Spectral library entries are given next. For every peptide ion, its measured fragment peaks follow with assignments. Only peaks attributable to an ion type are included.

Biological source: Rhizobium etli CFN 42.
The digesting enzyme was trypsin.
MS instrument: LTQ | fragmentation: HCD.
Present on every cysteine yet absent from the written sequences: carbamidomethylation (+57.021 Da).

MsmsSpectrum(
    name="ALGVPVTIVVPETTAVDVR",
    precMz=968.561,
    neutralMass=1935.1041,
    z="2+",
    msms=[(157.134, 83, "a2"), (169.134, 108, "internal-VP-CO"), (175.120, 122, "y1"), (185.129, 126, "b2"), (197.129, 108, "internal-VP"), (242.151, 401, "b3"), (274.188, 400, "y2"), (280.166, 125, "internal-PVT-H2O"), (298.177, 195, "internal-PVT"), (313.224, 263, "a4"), (341.219, 84, "b4"), (411.261, 170, "internal-PVTI"), (510.330, 221, "internal-PVTIV"), (609.400, 84, "internal-PVTIVV"), (987.513, 999, "y9"), (1086.583, 413, "y10"), (1185.651, 436, "y11"), (1298.737, 155, "y12"), (1399.784, 216, "y13"), (1595.905, 537, "y15")]
)
Probability: 0.99

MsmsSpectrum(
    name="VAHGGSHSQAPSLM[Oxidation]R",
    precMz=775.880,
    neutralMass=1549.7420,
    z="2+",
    msms=[(110.072, 122, "imm(H)"), (175.120, 128, "y1"), (195.088, 37, "internal-HG"), (308.173, 208, "b3"), (365.194, 55, "b4"), (422.215, 38, "b5"), (509.248, 70, "b6"), (555.326, 101, "y5-CH4SO"), (590.299, 73, "y12-CH4SO++"), (619.324, 121, "y5"), (622.298, 89, "y12++"), (626.363, 58, "y6-CH4SO"), (646.308, 53, "b7"), (658.828, 469, "y13-CH4SO++"), (681.823, 40, "y13-H2O++"), (690.361, 60, "y6"), (690.827, 360, "y13++"), (694.346, 87, "y14-CH4SO++"), (726.349, 105, "y14++"), (743.881, 999, "precursor-CH4SO++"), (754.424, 42, "y7-CH4SO"), (766.875, 119, "precursor-H2O++"), (818.419, 41, "y7"), (841.455, 106, "y8-CH4SO"), (843.389, 37, "b9-H2O"), (861.398, 64, "b9"), (905.453, 115, "y8"), (932.436, 145, "b10"), (978.514, 100, "y9-CH4SO"), (1042.513, 69, "y9"), (1065.547, 45, "y10-CH4SO"), (1122.568, 93, "y11-CH4SO"), (1179.589, 249, "y12-CH4SO"), (1186.568, 77, "y11"), (1243.588, 180, "y12")]
)
Probability: 0.99